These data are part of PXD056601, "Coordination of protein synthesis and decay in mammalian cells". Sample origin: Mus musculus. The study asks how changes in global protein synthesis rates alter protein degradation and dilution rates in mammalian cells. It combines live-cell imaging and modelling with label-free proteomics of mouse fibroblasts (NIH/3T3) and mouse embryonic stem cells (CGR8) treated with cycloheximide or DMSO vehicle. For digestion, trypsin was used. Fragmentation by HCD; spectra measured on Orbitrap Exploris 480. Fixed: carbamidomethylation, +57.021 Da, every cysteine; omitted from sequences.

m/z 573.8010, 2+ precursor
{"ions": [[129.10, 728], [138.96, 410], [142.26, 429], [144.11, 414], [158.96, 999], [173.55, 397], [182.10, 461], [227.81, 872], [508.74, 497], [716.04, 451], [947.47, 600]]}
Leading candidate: KAPTTEEDKK
Estimated probability: 0.60
Observed mass: 1145.587 Da
Peaks accounted for:
| m/z | ion |
|---|---|
| 129.10 | y1-H2O |
| 947.47 | y8 |